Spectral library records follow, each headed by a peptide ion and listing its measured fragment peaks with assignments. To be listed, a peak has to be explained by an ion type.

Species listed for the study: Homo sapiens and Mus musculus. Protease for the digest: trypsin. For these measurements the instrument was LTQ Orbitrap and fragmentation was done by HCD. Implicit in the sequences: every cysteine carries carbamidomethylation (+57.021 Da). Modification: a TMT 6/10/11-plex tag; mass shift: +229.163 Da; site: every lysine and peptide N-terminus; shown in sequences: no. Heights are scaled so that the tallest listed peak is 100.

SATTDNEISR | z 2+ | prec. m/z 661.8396
    112.087  10 = immonium R-NH3
    158.092  24 = y1-NH3
    175.119  86 = y1
    216.097  6 = NE-CO internal
    230.077  8 = DN internal
    230.170  87 = cleaved tag
    244.092  23 = NE internal
    245.124  26 = y2-NH3
    262.151  17 = y2
    289.207  16 = a1
    317.202  28 = b1
    331.124  7 = TDN internal
    357.176  7 = NEI internal
    358.208  8 = y3-NH3
    359.120  9 = DNE internal
    360.245  11 = a2
    375.235  36 = y3
    388.239  23 = b2
    460.166  7 = TDNE internal
    461.292  6 = a3
    471.277  6 = b3-H2O
    489.287  27 = b3
    504.276  8 = y4
    562.340  7 = a4
    572.324  7 = b4-H2O
    590.334  18 = b4
    600.309  7 = y5-H2O
    601.293  16 = y5-NH3
    618.319  100 = y5
    652.835  10 = prec-H2O++
    687.350  8 = b5-H2O
    705.361  97 = b5
    716.318  6 = y6-NH3
    733.345  9 = y6
    791.409  8 = a6
    819.403  46 = b6
    834.392  10 = y7
    920.451  28 = a7
    935.440  11 = y8
    948.445  56 = b7
    1006.477  15 = y9
    1061.528  6 = b8
Reliability: high, 99%

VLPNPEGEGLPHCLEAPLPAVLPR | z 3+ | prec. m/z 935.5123
    110.071  20 = immonium H
    169.097  15 = AP internal
    175.119  24 = y1
    183.149  9 = LP-CO internal
    199.107  9 = PE-CO internal
    207.123  30 = PH-CO internal
    211.144  12 = LP internal
    212.102  16 = PN internal
    227.102  24 = PE internal
    230.170  52 = cleaved tag
    235.118  77 = PH internal
    255.145  18 = y2-NH3
    268.165  26 = GLP internal
    272.171  19 = y2
    284.124  15 = PEG internal
    298.096  12 = HC internal
    301.243  27 = a1
    329.238  56 = b1
    379.233  8 = APLP internal
    381.249  9 = LPAV internal
    385.255  8 = y3
    395.150  18 = PHC internal
    403.164  8 = CLE internal
    413.166  8 = PEGE internal
    414.328  9 = a2
    442.323  82 = b2
    591.385  7 = PLPAVL internal
    625.423  8 = a4
    637.274  8 = PHCLE internal
    652.412  25 = y6
    653.417  100 = b4
    708.311  8 = PHCLEA internal
    862.548  72 = y8
    879.512  14 = b6
    933.585  58 = y9
    1062.627  32 = y10
    1065.575  12 = b8
    1122.597  45 = b9
    1175.711  39 = y11
    1207.685  19 = a10
    1235.679  31 = b10
    1335.740  45 = y12
    1472.796  14 = y13
    1569.850  27 = y14
    1570.852  43 = y14 M+1
Reliability: high, 99%

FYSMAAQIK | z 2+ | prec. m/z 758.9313
    120.081  3 = immonium F
    136.075  5 = immonium Y
    230.169  100 = cleaved tag
    271.139  3 = AAQ internal
    349.243  15 = a1
    376.275  33 = y1
    377.238  27 = b1
    489.358  15 = y2
    512.306  7 = a2
    540.300  15 = b2
    599.336  6 = a3
    600.391  3 = y3-NH3
    609.321  3 = b3-H2O
    617.415  8 = y3
    627.332  20 = b3
    688.452  10 = y4
    740.358  3 = b4-H2O
    801.413  3 = a5
    829.407  17 = b5
    890.525  3 = y6
    900.444  11 = b6
    977.559  3 = y7
    1028.500  9 = b7
Reliability: high, 99%

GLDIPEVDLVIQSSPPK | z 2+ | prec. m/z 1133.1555
    230.171  100 = cleaved tag
    287.192  5 = b1
    326.171  4 = DIP internal
    372.282  15 = a2
    376.277  56 = y1
    400.277  70 = b2
    441.199  11 = PEVD internal
    473.330  13 = y2
    515.305  85 = b3
    554.283  5 = PEVDL internal
    570.383  27 = y3
    600.394  3 = a4
    628.389  21 = b4
    657.416  6 = y4
    744.448  4 = y5
    854.484  6 = b6
    1068.579  10 = b8
    1181.664  3 = b9
    1182.666  4 = b9 M+1
Reliability: high, 99%

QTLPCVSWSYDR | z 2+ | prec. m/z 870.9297
    136.075  9 = immonium Y
    158.092  12 = y1-NH3
    159.091  20 = immonium W
    175.119  83 = y1
    230.095  19 = PC-CO internal
    230.170  100 = cleaved tag
    258.090  44 = PC internal
    273.119  14 = y2-NH3
    274.118  7 = SW internal
    330.233  36 = a1
    357.158  24 = PCV internal
    358.228  75 = b1
    431.281  28 = a2
    436.182  8 = y3-NH3
    441.265  15 = b2-H2O
    444.190  20 = PCVS internal
    453.208  6 = y3
    459.275  67 = b2
    540.239  10 = y4
    544.364  21 = a3
    554.348  9 = b3-H2O
    572.359  51 = b3
    726.316  11 = y5
    801.446  8 = a5
    813.350  9 = y6
    829.441  18 = b5
    912.419  8 = y7
    928.510  8 = b6
    997.531  7 = b7-H2O
    1015.539  8 = b7
    1152.476  7 = y9-NH3
    1169.498  51 = y9
    1282.580  12 = y10
    1383.627  17 = y11
Reliability: high, 99%